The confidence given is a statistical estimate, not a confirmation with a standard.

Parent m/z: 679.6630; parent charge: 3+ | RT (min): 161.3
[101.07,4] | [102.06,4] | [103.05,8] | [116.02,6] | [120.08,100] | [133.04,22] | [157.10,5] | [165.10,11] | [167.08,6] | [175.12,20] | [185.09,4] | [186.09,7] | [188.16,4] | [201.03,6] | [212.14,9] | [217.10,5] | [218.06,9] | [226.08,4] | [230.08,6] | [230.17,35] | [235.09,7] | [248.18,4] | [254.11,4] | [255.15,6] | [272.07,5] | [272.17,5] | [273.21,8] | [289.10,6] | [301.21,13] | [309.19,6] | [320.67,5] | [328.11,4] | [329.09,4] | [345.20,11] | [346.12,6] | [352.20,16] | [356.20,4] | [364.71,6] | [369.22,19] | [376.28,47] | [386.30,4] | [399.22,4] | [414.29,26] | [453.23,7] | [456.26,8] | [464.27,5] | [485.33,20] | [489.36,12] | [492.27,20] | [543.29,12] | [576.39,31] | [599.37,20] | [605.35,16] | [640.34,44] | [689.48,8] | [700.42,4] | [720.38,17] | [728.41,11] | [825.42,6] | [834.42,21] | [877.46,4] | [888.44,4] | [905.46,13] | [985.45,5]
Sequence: [+229.1629]-DFLDNAFC[+57.0215]GQPSSPPR (prob. 0.99)
Molecular formula: C86[13C]4H134N23[15N]O28S
Explained intensity: 58%
Bonds covered: 14 of 15
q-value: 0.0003
Measured neutral mass: 2035.967 Da
Fragment matches:
120.08: imm F
640.34: y6
230.17: whole tag
133.04: imm C(cam)
834.42: b5
175.12: y1
492.27: b2
369.22: y3
720.38: b4
352.20: y3-NH3
605.35: b3
905.46: b6
543.29: y5
345.20: b1
218.06: int C[+57.0215]G
456.26: y4
186.09: int NA
825.42: y8
167.08: int PS-H2O
230.08: int DN
346.12: int C[+57.0215]GQ
255.15: y2-NH3
157.10: int PS-CO
464.27: a2
985.45: y9
320.67: y6^2+
272.17: y2
101.07: imm Q
185.09: int PS
877.46: a6

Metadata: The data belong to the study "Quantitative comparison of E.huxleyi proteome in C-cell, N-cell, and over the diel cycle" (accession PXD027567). Organism(s): Emiliania huxleyi. Protein cleavage by trypsin. MS instrument: Q Exactive HF | fragmentation: HCD.